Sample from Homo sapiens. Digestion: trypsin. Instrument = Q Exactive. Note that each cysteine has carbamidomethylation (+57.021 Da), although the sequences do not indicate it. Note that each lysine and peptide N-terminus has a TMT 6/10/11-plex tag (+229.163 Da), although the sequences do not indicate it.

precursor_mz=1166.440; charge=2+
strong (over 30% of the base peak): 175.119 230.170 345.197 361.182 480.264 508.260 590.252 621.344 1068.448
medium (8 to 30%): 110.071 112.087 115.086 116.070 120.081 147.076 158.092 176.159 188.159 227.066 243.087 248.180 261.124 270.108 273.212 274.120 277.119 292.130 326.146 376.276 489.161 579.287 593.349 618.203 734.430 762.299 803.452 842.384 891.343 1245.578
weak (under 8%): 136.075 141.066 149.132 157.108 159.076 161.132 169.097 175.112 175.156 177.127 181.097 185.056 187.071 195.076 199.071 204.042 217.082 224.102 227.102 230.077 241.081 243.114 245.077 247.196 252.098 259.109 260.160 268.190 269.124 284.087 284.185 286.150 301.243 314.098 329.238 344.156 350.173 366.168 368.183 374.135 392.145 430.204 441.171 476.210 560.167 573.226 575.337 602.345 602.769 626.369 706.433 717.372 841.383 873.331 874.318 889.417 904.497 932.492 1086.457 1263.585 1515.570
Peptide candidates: {"DYLLS(+79.97)ES(+79.97)EDEGDNDGER": "very high, 99%"}
Mods: phosphorylation on S5 and phosphorylation on S7 | Elemental formula: C85[13C]4H137N22[15N]O46P2 | Calculated monoisotopic mass: 2330.8668 Da | Share of listed intensity explained: 56% | Protein match: U3 small nucleolar RNA-associated protein 14 homolog A (UTP14A, Q9BVJ6) | Organism: Homo sapiens | Order taken from the database: S5-D9, G11-D12, G15-E16
Peak labels: imm(R-NH3) = 112.087; imm(Y) = 136.075; y1-H2O = 157.108; y1-NH3 = 158.092; int EG-CO = 159.076; y1 = 175.119; int EG = 187.071; int ED-CO = 217.082; int ED-H2O = 227.066; int DN = 230.077; cleaved tag = 230.170; int ED = 245.077; y2-H2O = 286.150; y3-NH3 = 344.156; b1 = 345.197; y3 = 361.182; y4 = 476.210; a2 = 480.264; b2 = 508.260; y5-NH3 = 573.226; y5 = 590.252; a3 = 593.349; b3 = 621.344; a4 = 706.433; b4 = 734.430; y7 = 762.299; b5-H3PO4 = 803.452; y8-H2O = 873.331; y8-NH3 = 874.318; y8 = 891.343; b6-H3PO4 = 932.492